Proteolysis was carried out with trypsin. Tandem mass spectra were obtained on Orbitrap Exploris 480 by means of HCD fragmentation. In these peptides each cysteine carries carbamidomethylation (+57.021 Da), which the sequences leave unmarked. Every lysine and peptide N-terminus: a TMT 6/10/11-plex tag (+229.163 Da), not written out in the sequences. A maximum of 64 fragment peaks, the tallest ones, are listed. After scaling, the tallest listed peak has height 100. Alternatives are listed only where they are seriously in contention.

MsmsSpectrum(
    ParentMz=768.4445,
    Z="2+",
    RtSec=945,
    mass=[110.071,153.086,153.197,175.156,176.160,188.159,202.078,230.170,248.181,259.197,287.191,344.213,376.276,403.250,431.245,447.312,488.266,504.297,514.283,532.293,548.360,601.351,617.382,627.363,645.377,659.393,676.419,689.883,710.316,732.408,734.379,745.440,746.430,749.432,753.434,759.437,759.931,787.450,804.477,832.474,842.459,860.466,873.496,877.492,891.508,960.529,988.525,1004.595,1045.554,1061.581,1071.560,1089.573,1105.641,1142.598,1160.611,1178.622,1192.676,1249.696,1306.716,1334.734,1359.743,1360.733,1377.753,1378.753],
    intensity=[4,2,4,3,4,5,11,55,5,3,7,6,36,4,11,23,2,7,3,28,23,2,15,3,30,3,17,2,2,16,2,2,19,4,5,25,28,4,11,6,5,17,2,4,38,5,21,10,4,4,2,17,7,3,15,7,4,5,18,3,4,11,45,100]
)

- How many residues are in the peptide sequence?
  Residues: 11.

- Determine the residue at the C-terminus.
  Residue: lysine (K).

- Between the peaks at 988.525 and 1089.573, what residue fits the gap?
  Gap: 101.048 | Match: threonine (T) | Residue mass: 101.048

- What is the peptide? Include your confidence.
  GGSTISQQTAK
Confidence: 99%
Other possibilities: none close

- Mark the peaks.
  cleaved tag = 230.170, a1+ = 259.197, b1+ = 287.191, b2+ = 344.213, y1+ = 376.276, a3+ = 403.250, b3+ = 431.245, y2+ = 447.312, a4+ = 504.297, b4-H2O+ = 514.283, b4+ = 532.293, y3+ = 548.360, a5+ = 617.382, b5-H2O+ = 627.363, b5+ = 645.377, y4-NH3+ = 659.393, y4+ = 676.419, b6+ = 732.408, p-H2O++ = 759.437, p-NH3++ = 759.931, y5-NH3+ = 787.450, y5+ = 804.477, a7+ = 832.474, b7-H2O+ = 842.459, b7+ = 860.466, y6-H2O+ = 873.496, y6+ = 891.508, a8+ = 960.529, b8+ = 988.525, y7+ = 1004.595, a9+ = 1061.581, b9-H2O+ = 1071.560, b9+ = 1089.573, y8+ = 1105.641, b10-H2O+ = 1142.598, b10+ = 1160.611, y9+ = 1192.676, y10+ = 1249.696

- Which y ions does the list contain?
  y1, y2, y3, y4, y5, y6, y7, y8, y9 and y10.